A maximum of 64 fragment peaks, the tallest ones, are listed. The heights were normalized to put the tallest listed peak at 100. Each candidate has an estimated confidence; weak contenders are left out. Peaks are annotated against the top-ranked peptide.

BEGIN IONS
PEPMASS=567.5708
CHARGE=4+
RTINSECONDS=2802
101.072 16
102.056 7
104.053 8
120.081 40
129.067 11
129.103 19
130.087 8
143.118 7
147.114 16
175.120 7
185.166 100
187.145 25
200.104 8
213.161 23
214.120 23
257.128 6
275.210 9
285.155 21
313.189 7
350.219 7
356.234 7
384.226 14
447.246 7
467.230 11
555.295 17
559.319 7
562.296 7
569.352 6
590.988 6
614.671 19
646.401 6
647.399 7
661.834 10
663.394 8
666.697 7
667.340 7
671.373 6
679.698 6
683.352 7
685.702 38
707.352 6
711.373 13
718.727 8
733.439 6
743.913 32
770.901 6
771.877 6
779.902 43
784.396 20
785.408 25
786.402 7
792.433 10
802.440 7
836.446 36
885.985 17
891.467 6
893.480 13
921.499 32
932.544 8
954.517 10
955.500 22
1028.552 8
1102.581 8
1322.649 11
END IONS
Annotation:
mz,ion
147.11,y1
275.21,y2
663.39,y5
792.43,y6
893.48,y7
447.25,y7(2+)
562.30,y9(2+)
661.83,y12(2+)
711.37,y13(2+)
779.90,y14(2+)
836.45,y15(2+)
885.99,y16(2+)
590.99,y16(3+)
921.50,y17(2+)
614.67,y17(3+)
666.70,y19(3+)
685.70,y20(3+)
718.73,y21(3+)
213.16,b2
129.10,y1-H2O
130.09,y1-NH3
770.90,y14-H2O(2+)
185.17,a2
101.07,internal GA-CO
129.07,internal GA
200.10,internal GAA
214.12,internal VGG
285.16,internal GGVA
313.19,internal VGGV
350.22,internal VIH
102.06,E immonium
104.05,M immonium
Proposed sequence: LVGGVAVIHVGAATETEMKEKK, probability 0.99
Elemental formula: C99H171N27O31S
Calculated monoisotopic mass: 2266.2355 Da
Mass error: +8.2 ppm
Intensity explained: 61%
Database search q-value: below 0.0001
Source protein: Chaperonin GroEL (groEL, Q72AL6)
Organism: Nitratidesulfovibrio vulgaris
Residues the ladder does not order: G4-V5, G11-A13, T14-E15, M18-E20

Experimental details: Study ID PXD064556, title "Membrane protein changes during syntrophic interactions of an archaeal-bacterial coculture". The study's record names Nitratidesulfovibrio vulgaris str. Hildenborough and Methanococcus maripaludis S2. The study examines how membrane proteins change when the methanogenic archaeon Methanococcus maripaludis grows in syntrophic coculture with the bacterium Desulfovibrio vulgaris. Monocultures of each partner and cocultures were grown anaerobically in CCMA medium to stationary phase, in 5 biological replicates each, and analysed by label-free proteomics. Recorded for this sample: material: whole cells; medium: CCMA medium, anaerobic, 37 °C; time: stationary phase. The digestion used trypsin. Instrument = Orbitrap Exploris 480; fragmentation = HCD.